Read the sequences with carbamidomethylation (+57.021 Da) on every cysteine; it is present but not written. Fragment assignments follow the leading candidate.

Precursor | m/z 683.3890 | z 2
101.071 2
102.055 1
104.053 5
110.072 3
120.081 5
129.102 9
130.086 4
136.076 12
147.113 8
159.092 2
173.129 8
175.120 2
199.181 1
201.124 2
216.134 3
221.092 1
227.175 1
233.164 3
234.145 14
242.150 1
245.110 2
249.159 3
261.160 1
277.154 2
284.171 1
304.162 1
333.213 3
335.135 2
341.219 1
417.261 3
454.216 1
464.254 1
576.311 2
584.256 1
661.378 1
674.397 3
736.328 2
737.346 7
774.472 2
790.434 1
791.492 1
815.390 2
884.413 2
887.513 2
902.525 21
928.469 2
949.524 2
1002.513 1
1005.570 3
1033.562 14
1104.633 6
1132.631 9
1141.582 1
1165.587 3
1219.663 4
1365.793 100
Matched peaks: immonium Q (101.071) | immonium M (104.053) | immonium F (120.081) | y1-18 (129.102) | y1-17 (130.086) | y1 (147.113) | y2-18 (216.134) | a2 (233.164) | y2 (234.145) | b2 (261.160) | y3 (333.213) | b3 (417.261) | y4 (464.254) | b5 (661.378) | b6 (774.472) | b7 (902.525) | y8 (949.524) | a8 (1005.570) | b8 (1033.562) | a9 (1104.633) | b9 (1132.631) | b10 (1219.663)
Assignment: FIRPFLQMVSK
Confidence: 99%
Mods: none
Molecular formula: C65H104N16O14S
Mass error: -0.3 ppm
Intensity explained: 41%
Bond coverage: 8 of 10
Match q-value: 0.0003
Species: Nematostella vectensis

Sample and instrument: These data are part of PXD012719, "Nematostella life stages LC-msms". Sample organism: Nematostella vectensis. Digestion enzyme: trypsin. Measurements were performed with Q Exactive as the instrument. Fragment peaks have been charge-reduced to 1+ wherever their charge could be determined.